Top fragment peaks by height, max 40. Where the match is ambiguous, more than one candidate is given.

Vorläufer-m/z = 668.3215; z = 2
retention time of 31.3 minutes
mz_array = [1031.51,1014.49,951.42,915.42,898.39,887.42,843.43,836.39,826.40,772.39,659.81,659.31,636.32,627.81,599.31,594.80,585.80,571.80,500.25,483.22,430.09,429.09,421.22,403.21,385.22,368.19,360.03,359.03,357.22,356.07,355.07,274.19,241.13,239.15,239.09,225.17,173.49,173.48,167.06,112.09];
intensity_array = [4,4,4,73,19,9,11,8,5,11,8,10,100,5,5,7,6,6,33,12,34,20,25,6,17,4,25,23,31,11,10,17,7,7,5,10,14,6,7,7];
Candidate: RLDDVSNDVRM(+15.99)
Confidence: 99%
Mods: oxidation on M11; Explained intensity: 63%; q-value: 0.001; Observed mass: 1334.628 Da; Residues the ladder does not order: R1-D3, S6-D8
Matched peaks:
421.22	y3
836.39	y7
951.42	y8
385.22	b3
500.25	b4
599.31	b5
915.42	b8
1014.49	b9
585.80	b10^2
403.21	y3-18
772.39	y7-64
368.19	b3-17
483.22	b4-17
898.39	b8-17
357.22	a3
887.42	a8
636.32	precursor-64^2
659.31	precursor-18^2
659.81	precursor-17^2
112.09	immonium R-17

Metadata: The biological material was derived from Homo sapiens. Experimental condition: run type: fraction series; strain: SK-N-MC expressing HLA-A*02:01; material: cells; health: Ewing sarcoma; treatment: interferon gamma; dose: 100 IU/mL; time: 24 h; extract: HLA class I peptides (bb7.2 immunoprecipitation); fraction: 6. Sample preparation did not include digestion with a protease. Spectra were acquired by HCD fragmentation; the instrument was Orbitrap Fusion.